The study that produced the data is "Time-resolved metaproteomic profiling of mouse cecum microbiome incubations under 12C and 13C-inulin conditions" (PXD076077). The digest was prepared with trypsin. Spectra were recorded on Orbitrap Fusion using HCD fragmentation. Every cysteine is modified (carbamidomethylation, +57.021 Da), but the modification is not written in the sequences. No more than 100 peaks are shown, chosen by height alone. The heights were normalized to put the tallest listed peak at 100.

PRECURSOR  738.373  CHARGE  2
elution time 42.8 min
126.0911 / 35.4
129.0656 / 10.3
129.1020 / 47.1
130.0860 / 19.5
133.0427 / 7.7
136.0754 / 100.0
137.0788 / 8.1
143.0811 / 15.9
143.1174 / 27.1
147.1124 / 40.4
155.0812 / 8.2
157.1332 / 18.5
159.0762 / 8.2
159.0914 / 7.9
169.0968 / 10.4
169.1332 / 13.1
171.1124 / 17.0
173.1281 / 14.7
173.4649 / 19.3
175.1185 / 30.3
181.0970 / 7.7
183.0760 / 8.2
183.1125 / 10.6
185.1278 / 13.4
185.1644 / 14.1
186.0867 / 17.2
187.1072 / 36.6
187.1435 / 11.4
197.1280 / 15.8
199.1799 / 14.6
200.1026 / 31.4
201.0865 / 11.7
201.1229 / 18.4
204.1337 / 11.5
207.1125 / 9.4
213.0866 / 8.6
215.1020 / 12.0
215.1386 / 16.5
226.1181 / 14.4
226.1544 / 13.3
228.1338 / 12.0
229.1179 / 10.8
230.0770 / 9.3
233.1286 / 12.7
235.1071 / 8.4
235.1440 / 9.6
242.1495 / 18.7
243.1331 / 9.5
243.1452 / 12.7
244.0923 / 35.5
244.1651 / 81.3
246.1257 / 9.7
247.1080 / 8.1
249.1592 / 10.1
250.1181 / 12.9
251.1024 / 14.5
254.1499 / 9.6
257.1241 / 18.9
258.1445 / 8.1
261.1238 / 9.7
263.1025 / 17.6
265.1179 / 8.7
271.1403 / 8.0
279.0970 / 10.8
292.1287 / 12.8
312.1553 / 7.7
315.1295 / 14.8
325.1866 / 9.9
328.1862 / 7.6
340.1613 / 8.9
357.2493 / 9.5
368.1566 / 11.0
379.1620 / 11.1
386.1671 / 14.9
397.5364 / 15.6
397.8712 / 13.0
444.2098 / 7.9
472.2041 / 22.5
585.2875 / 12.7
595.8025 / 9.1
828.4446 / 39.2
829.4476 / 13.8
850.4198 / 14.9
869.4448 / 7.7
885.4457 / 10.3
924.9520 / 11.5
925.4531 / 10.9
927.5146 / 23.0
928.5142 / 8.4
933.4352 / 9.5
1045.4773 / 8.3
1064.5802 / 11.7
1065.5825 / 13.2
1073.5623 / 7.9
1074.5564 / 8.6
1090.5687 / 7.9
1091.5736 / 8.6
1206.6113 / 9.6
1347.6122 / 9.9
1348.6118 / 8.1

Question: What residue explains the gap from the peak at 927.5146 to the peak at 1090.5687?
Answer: The residue matching the gap of 163.0541 is tyrosine (Y), residue mass 163.0633.

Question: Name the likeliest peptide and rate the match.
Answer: AAGADYVGGDELIPK - firm, 99%

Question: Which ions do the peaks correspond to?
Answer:
imm. Y: 136.0754
y2: 244.1651
y1-H2O: 129.1020
y1: 147.1124
y8: 828.4446
internal GAD: 244.0923
b3: 200.1026
y9: 927.5146
y1-NH3: 130.0860
b2: 143.0811
b5: 386.1671
internal AGAD: 315.1295
y8 13C: 829.4476
y2-H2O: 226.1544
a4: 243.1452
b5-H2O: 368.1566
y3: 357.2493
internal GGD: 230.0770
y10 13C: 1091.5736
y9 13C: 928.5142
imm. Y 13C: 137.0788
b4: 271.1403
y10: 1090.5687

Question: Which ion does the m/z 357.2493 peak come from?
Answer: m/z: 357.2493 | Ion: y3 | Description: the last 3 residues (IPK), charge 1+

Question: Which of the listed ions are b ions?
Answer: b2, b3, b4 and b5.

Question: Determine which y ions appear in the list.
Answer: y1, y2, y3, y8, y9 and y10.